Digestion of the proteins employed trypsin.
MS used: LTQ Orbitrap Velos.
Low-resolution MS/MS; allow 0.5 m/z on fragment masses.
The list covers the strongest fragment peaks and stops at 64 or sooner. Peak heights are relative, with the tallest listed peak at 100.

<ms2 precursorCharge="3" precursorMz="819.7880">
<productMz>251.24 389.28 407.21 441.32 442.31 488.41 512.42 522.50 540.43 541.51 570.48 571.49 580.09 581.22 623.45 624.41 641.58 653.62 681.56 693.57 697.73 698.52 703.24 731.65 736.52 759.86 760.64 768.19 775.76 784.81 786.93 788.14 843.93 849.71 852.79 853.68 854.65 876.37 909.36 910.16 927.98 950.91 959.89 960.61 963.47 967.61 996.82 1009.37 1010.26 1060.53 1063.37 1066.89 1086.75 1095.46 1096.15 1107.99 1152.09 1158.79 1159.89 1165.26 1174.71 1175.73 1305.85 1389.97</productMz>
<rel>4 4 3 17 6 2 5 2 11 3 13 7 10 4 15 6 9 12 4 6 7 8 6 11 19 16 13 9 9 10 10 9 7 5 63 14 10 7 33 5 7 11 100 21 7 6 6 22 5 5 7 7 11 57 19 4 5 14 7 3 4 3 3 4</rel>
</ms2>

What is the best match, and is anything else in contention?
[Acetyl]-LLGDVTIANGGVM[Oxidation]PNIHNLLLPK (0.85)

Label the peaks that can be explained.
y6 697.73
y10 1158.79
y10(2+) 580.09
y11 1305.85
y11(2+) 653.62
y12(2+) 703.24
y13(2+) 731.65
y14(2+) 759.86
y16(2+) 852.79
y17(2+) 909.36
y18(2+) 959.89
y19(2+) 1009.37
y20(2+) 1066.89
y21(2+) 1095.46
y22(3+) 768.19
b4 441.32
b5 540.43
b10 996.82
b21(2+) 1107.99
b2-H2O 251.24
b6-H2O 623.45
b7-H2O 736.52
a5 512.42
b6 or b13-H2O(2+) 641.58
b4 13C 442.31
b5 13C 541.51
b6-H2O 13C 624.41
y10 13C 1159.89

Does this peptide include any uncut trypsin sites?
No, none.